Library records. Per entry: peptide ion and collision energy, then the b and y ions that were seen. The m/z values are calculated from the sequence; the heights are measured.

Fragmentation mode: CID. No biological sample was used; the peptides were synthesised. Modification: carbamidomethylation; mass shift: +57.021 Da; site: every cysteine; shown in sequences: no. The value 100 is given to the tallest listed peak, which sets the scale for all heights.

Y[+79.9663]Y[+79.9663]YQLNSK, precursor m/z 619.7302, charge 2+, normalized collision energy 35
1) 234.145	18 (y2)
2) 295.169	2 (y5 2+)
3) 348.188	56 (y3)
4) 376.701	8 (y6 2+)
5) 461.272	79 (y4)
6) 487.067	100 (b2)
7) 498.215	7 (y7 2+)
8) 589.330	63 (y5)
9) 650.130	33 (b3)
10) 752.394	97 (y6)
11) 778.188	42 (b4)
12) 891.273	61 (b5)
13) 995.423	7 (y7)
14) 1005.315	28 (b6)
15) 1092.348	14 (b7)

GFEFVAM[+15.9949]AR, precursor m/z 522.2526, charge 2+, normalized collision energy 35
1) 175.119	4 (y1)
2) 205.097	19 (b2)
3) 246.156	13 (y2)
4) 282.152	2 (y5 2+)
5) 334.140	17 (b3)
6) 393.191	25 (y3)
7) 420.208	22 (y7 2+)
8) 464.229	100 (y4)
9) 481.208	22 (b4)
10) 493.742	7 (y8 2+)
11) 563.297	44 (y5)
12) 580.277	60 (b5)
13) 651.314	21 (b6)
14) 710.365	58 (y6)
15) 798.349	13 (b7)
16) 839.408	16 (y7)
17) 869.386	8 (b8)

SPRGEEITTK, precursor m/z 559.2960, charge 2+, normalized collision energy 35
1) 185.092	4 (b2)
2) 248.160	29 (y2)
3) 296.171	5 (y5 2+)
4) 328.654	1 (b6 2+)
5) 341.193	6 (b3)
6) 349.208	33 (y3)
7) 385.196	3 (b7 2+)
8) 398.215	2 (b4)
9) 435.719	9 (b8 2+)
10) 462.292	52 (y4)
11) 467.254	24 (y8 2+)
12) 486.243	6 (b9 2+)
13) 515.780	9 (y9 2+)
14) 527.257	63 (b5)
15) 591.335	17 (y5)
16) 656.300	100 (b6)
17) 720.377	2 (y6)
18) 769.384	79 (b7)
19) 777.399	18 (y7)
20) 870.432	69 (b8)
21) 971.479	48 (b9)